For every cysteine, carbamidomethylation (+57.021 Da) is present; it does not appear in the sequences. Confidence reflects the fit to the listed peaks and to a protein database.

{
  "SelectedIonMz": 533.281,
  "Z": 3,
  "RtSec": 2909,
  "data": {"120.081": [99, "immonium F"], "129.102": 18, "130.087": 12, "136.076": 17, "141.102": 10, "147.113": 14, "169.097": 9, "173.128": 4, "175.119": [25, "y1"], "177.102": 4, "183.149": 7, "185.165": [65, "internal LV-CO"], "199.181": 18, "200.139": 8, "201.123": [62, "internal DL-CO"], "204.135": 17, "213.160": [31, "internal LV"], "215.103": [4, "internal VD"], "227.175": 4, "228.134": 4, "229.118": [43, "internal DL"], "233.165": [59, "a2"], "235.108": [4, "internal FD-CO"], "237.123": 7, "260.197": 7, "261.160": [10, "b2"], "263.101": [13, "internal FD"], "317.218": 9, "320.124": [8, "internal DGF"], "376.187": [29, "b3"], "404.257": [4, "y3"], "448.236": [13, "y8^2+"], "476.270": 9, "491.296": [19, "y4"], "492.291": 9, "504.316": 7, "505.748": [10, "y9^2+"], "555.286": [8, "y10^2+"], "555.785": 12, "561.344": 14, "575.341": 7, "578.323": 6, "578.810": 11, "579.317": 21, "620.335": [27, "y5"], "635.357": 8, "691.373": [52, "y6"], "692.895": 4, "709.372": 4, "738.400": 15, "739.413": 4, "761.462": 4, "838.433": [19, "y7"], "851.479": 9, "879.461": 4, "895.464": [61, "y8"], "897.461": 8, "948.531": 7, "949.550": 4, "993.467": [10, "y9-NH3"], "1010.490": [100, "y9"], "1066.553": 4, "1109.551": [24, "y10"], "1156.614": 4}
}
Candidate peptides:
1. LFDLVDGFAESTKR (secure)
Mods: none
Chemical formula: C72H112N18O23
Calculated mass: 1596.8148 Da
Matched intensity: 70%
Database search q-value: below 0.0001
Protein match: Neurofibromin (NF1, P21359)
Protein positions: 249-262
Observed mass: 1596.821 Da
Order taken from the database: L1-F2, T12-K13

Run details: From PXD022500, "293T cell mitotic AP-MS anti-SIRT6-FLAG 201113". Origin (species): Homo sapiens. The sample: strain: HEK293T; material: cells; treatment: paclitaxel (mitotic arrest); time: mitosis; medium: DMEM with 10% fetal bovine serum; extract: anti-FLAG immunoprecipitation, in-gel digest. Protease for the digest: trypsin. Peptides were fragmented with HCD and the spectra were recorded on Q Exactive HF.